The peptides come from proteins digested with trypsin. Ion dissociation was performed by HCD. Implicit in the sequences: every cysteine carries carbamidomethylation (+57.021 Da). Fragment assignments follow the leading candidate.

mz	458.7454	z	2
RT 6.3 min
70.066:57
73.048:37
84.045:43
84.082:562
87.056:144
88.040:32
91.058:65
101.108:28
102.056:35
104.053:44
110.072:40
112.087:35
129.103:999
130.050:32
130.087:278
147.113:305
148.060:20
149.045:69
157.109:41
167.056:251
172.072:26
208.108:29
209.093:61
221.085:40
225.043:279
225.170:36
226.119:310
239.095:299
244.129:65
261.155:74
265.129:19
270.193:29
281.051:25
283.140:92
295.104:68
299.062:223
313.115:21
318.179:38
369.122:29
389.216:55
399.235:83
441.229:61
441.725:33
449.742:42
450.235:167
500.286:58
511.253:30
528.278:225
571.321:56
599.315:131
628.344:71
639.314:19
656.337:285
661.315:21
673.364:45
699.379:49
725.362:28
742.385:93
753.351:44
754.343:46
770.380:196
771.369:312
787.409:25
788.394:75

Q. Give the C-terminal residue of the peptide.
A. It is lysine (K).

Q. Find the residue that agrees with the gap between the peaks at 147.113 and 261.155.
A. With a residue mass of 114.043, asparagine (N) matches the gap of 114.042.

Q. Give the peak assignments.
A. 147.11: y1 +K, 261.16: y2 +N, 318.18: y3 +G, 389.22: y4 +A, 270.19: b2 +RL, 399.24: b3 +E, 528.28: b4 +E, 599.32: b5 +A, 656.34: b6 +G, 770.38: b7 +N, 129.10: y1-H2O, 130.09: y1-NH3, 244.13: y2-NH3, 511.25: b4-NH3, 639.31: b6-NH3, 753.35: b7-NH3, 500.29: a4, 571.32: a5, 628.34: a6, 742.39: a7, 449.74: precursor-H2O²⁺, 450.24: precursor-NH3²⁺, 84.05: imm. E-H2O, 84.08: imm. K-NH3, 87.06: imm. N, 101.11: imm. K, 102.06: imm. E, 112.09: imm. R-NH3

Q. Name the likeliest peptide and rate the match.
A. RLEEAGNK (99%)

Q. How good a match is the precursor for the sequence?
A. With a calculated m/z of 458.7460, the error comes to -1.2 ppm.

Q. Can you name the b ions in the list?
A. b2, b3, b4, b5, b6 and b7.